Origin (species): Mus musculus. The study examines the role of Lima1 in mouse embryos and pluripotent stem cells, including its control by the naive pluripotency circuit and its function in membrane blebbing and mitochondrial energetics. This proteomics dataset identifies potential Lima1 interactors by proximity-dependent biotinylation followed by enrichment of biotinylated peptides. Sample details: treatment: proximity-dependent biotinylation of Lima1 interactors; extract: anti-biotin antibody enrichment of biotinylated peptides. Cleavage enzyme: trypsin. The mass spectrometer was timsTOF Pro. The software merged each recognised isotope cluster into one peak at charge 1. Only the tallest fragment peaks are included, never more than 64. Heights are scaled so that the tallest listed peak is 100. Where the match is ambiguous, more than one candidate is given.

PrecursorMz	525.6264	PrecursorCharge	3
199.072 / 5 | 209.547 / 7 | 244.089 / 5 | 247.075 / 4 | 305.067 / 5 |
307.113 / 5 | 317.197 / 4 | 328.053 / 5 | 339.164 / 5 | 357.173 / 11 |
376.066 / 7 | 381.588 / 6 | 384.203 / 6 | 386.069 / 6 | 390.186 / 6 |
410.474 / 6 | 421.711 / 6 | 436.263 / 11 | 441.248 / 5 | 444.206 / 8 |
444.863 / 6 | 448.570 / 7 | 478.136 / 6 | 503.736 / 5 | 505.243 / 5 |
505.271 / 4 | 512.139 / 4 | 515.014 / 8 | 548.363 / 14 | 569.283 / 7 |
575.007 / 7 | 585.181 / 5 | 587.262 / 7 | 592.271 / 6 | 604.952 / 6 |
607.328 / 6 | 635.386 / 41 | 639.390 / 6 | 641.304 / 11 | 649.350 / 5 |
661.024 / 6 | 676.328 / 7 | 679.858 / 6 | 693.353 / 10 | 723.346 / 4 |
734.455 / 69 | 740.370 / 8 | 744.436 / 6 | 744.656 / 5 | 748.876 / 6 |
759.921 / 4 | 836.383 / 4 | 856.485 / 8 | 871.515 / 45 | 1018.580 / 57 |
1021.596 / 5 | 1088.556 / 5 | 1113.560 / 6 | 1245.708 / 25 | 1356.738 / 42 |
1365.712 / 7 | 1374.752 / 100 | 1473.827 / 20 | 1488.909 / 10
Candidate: TVENIFHVSFIIR
Est. probability: 99%
Theoretical neutral mass: 1573.8617 Da | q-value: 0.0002 | Source protein: Non-structural maintenance of chromosomes element 4 (Nsmce4a, G3XA30) | Position in protein: 298-310 | Observed mass: 1573.857 Da
Marked peaks:
199.072 / 5 (?) | 209.547 / 7 (?) | 244.089 / 5 (?) | 247.075 / 4 (?) | 305.067 / 5 (?) |
307.113 / 5 (?) | 317.197 / 4 (?) | 328.053 / 5 (?) | 339.164 / 5 (?) | 357.173 / 11 (?) |
376.066 / 7 (?) | 381.588 / 6 (?) | 384.203 / 6 (int(FHV)) | 386.069 / 6 (?) | 390.186 / 6 (?) |
410.474 / 6 (?) | 421.711 / 6 (?) | 436.263 / 11 (y7++) | 441.248 / 5 (?) | 444.206 / 8 (b4) |
444.863 / 6 (?) | 448.570 / 7 (?) | 478.136 / 6 (?) | 503.736 / 5 (?) | 505.243 / 5 (?) |
505.271 / 4 (?) | 512.139 / 4 (?) | 515.014 / 8 (?) | 548.363 / 14 (?) | 569.283 / 7 (?) |
575.007 / 7 (?) | 585.181 / 5 (?) | 587.262 / 7 (?) | 592.271 / 6 (?) | 604.952 / 6 (?) |
607.328 / 6 (?) | 635.386 / 41 (y5) | 639.390 / 6 (?) | 641.304 / 11 (?) | 649.350 / 5 (?) |
661.024 / 6 (?) | 676.328 / 7 (?) | 679.858 / 6 (?) | 693.353 / 10 (?) | 723.346 / 4 (?) |
734.455 / 69 (y6) | 740.370 / 8 (?) | 744.436 / 6 (?) | 744.656 / 5 (?) | 748.876 / 6 (?) |
759.921 / 4 (?) | 836.383 / 4 (?) | 856.485 / 8 (?) | 871.515 / 45 (y7) | 1018.580 / 57 (y8) |
1021.596 / 5 (?) | 1088.556 / 5 (?) | 1113.560 / 6 (?) | 1245.708 / 25 (y10) | 1356.738 / 42 (y11-H2O) |
1365.712 / 7 (?) | 1374.752 / 100 (y11) | 1473.827 / 20 (y12) | 1488.909 / 10 (?)